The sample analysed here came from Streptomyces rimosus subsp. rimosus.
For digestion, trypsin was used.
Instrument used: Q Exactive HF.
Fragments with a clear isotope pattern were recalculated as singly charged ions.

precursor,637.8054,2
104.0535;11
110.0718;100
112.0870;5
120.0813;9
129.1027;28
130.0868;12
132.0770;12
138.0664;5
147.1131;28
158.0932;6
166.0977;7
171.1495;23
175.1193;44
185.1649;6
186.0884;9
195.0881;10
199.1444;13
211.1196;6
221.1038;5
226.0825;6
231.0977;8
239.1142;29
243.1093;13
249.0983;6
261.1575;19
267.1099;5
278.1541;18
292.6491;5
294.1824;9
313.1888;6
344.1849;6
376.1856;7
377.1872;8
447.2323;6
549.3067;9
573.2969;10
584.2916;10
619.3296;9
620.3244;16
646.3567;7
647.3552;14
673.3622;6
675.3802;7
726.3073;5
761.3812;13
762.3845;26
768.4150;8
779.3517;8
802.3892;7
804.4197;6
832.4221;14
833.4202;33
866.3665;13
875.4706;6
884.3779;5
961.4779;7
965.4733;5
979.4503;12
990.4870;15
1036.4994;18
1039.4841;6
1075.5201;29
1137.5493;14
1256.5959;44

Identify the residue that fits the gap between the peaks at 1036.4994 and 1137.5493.
The distance between the peaks is 101.0499, which fits the residue mass of threonine (T), 101.0477.

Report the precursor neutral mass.
Subtract 1.00728 from the m/z and multiply the result by 2: 1273.596 Da.

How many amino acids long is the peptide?
It contains 12 residues.

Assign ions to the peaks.
147.1131 (y1+ +K) | 278.1541 (y2+ +M) | 549.3067 (y5+ +ASL) | 1036.4994 (y10+) | 1137.5493 (y11+ +T) | 239.1142 (b2+ +HT) | 726.3073 (b7+) | 884.3779 (b9+ +AS) | 129.1027 (y1-H2O+) | 130.0868 (y1-NH3+) | 221.1038 (b2-H2O+) | 866.3665 (b9-H2O+) | 979.4503 (b10-H2O+) | 211.1196 (a2+) | 104.0535 (imm(M)) | 110.0718 (imm(H))

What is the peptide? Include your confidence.
HTASVDDASLMK [99%]

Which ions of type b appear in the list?
b2, b7 and b9.

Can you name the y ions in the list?
y1, y2, y5, y10 and y11.

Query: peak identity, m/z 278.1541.
The peak at m/z 278.1541 comes from y2+, that is, the last 2 residues (MK), charge 1+.

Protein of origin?
NADH-quinone oxidoreductase subunit K (nuoK, A0ABY3Z8N5), residues 87 to 98.